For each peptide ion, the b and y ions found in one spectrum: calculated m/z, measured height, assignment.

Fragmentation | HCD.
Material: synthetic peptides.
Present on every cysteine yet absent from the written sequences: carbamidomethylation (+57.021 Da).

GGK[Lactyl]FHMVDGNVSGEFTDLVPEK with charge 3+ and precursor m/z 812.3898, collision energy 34
147.11(11) = y1+
187.11(1) = y3++
276.16(7) = y2+
315.17(9) = b3+
373.21(100) = y3+
462.23(1) = b4+
472.28(13) = y4+
472.72(1) = b8++
501.23(1) = b9++
558.25(4) = b10++
585.36(6) = y5+
599.29(8) = b5+
607.78(4) = b11++
651.30(1) = b12++
700.39(5) = y6+
730.33(12) = b6+
744.33(2) = b14++
801.44(10) = y7+
829.40(13) = b7+
944.43(11) = b8+
948.50(10) = y8+
1001.45(10) = b9+
1077.55(3) = y9+
1115.49(34) = b10+
1134.57(11) = y10+
1214.56(10) = b11+
1221.60(14) = y11+
1301.59(2) = b12+
1358.62(2) = b13+
1487.66(3) = b14+

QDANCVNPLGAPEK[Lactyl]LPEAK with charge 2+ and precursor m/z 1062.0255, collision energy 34
147.11(6) = y1+
218.15(25) = y2+
244.09(4) = b2+
429.17(25) = b4+
444.25(100) = y4+
557.33(21) = y5+
757.45(16) = y6+
983.54(75) = y8+
1054.58(17) = y9+
1111.60(33) = y10+
1321.74(48) = y12+
1435.78(18) = y13+
1566.72(9) = b14+

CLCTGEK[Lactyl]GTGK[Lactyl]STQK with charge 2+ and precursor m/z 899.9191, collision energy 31
147.11(27) = y1+
275.17(22) = y2+
376.22(19) = y3+
411.22(5) = y7++
463.25(85) = y4+
604.31(2) = y10++
663.37(7) = y5+
683.35(1) = y12++
720.39(64) = y6+
821.44(37) = y7+
878.46(100) = y8+
1078.57(72) = y9+
1207.62(19) = y10+
1264.64(49) = y11+
1365.69(55) = y12+

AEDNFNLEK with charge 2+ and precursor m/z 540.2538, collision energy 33
147.11(31) = y1+
201.09(50) = b2+
276.16(20) = y2+
316.11(8) = b3+
389.24(21) = y3+
503.28(26) = y4+
650.35(24) = y5+
764.39(27) = y6+
879.42(100) = y7+
1008.46(12) = y8+

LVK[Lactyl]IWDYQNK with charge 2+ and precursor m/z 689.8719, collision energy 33
147.11(6) = y1+
213.16(17) = b2+
261.16(23) = y2+
334.16(1) = y5++
389.21(12) = y3+
413.28(75) = b3+
526.36(4) = b4+
552.28(43) = y4+
583.80(3) = y8++
633.33(1) = y9++
667.30(32) = y5+
712.44(1) = b5+
827.47(1) = b6+
853.38(100) = y6+
966.47(64) = y7+
1166.58(43) = y8+
1265.65(3) = y9+

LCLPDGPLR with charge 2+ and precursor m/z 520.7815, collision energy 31
175.12(24) = y1+
274.12(77) = b2+
288.20(1) = y2+
327.68(15) = y6++
384.22(5) = y7++
385.26(3) = y3+
387.21(11) = b3+
442.28(50) = y4+
484.26(2) = b4+
557.30(6) = y5+
599.29(1) = b5+
654.36(100) = y6+
656.31(1) = b6+
767.44(46) = y7+
927.47(9) = y8+

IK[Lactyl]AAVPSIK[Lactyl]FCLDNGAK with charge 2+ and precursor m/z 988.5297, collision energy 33
147.11(6) = y1+
218.15(3) = y2+
275.17(3) = y3+
314.21(89) = b2+
385.24(100) = b3+
389.21(15) = y4+
456.28(84) = b4+
504.24(13) = y5+
555.35(13) = b5+
617.33(10) = y6+
1587.85(3) = b13+

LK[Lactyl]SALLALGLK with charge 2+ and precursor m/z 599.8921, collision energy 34
147.11(6) = y1+
260.20(3) = y2+
314.21(26) = b2+
317.22(16) = y3+
385.24(5) = b7++
401.24(7) = b3+
430.30(14) = y4+
472.28(2) = b4+
501.34(15) = y5+
543.35(7) = y10++
585.36(2) = b5+
614.42(13) = y6+
698.44(1) = b6+
727.51(11) = y7+
769.48(2) = b7+
798.54(20) = y8+
885.58(100) = y9+
939.59(1) = b9+
1085.69(11) = y10+

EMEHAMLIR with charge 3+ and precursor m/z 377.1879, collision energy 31
144.61(2) = y2++
175.12(48) = y1+
201.15(5) = y3++
261.09(2) = b2+
266.67(1) = y4++
288.20(73) = y2+
370.72(47) = y6++
401.29(100) = y3+
435.24(17) = y7++
500.76(8) = y8++
527.19(1) = b4+
532.33(36) = y4+
598.23(1) = b5+
603.36(55) = y5+
740.42(5) = y6+
869.47(1) = y7+

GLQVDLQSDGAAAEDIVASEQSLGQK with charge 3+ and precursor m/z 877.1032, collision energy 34
147.11(47) = y1+
171.11(23) = b2+
275.17(6) = y2+
299.17(43) = b3+
332.19(36) = y3+
398.24(5) = b4+
445.28(17) = y4+
513.27(16) = b5+
532.31(25) = y5+
626.35(15) = b6+
660.37(17) = y6+
754.41(13) = b7+
789.41(18) = y7+
841.44(10) = b8+
876.44(88) = y8+
947.48(100) = y9+
1013.49(8) = b10+
1046.55(73) = y10+
1084.53(11) = b11+
1155.56(16) = b12+
1159.63(9) = y11+
1274.66(16) = y12+
1403.70(10) = y13+
1470.67(9) = b15+